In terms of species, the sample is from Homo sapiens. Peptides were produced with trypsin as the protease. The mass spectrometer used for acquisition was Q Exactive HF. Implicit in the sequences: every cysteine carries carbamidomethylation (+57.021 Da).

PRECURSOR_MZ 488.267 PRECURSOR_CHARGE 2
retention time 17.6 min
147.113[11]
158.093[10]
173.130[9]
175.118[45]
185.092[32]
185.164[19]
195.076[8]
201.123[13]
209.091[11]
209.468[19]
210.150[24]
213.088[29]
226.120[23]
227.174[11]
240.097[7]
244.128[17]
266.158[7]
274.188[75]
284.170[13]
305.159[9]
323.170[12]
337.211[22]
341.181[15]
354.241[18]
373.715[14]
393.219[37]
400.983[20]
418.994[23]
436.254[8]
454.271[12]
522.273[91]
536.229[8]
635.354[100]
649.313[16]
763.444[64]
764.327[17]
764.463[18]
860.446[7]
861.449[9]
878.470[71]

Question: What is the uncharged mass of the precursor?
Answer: 974.519 Da, from (m/z − 1.00728) × 2.

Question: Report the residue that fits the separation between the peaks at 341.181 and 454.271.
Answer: The gap equals 113.090 and corresponds to leucine or isoleucine (L/I), which has a residue mass of 113.084.

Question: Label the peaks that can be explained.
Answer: y1 +R (175.12), y3 +AF (393.22), y4 +E (522.27), y5 +I (635.35), y6 +K (763.44), y7 +D (878.47), b2 +PD (213.09), b3 +K (341.18), b4 +I (454.27), y1-NH3 (158.09), y2-NH3 (305.16), y6-NH3++ (373.72), y7-H2O (860.45), y7-NH3 (861.45), b2-H2O (195.08), b3-H2O (323.17), b4-H2O (436.25), a2 (185.09), internal DK (244.13)

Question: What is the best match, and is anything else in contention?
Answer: {"PDKIEAFR": "99%"}

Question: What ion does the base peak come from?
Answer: m/z 635.354 is due to y5, that is, the last 5 residues (IEAFR), charge 1+.

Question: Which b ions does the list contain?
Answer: b2, b3 and b4.

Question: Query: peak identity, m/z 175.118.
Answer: The ion observed at m/z 175.118 is y1. It represents the last residue (R), charge 1+.

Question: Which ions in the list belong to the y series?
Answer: y1, y3, y4, y5, y6 and y7.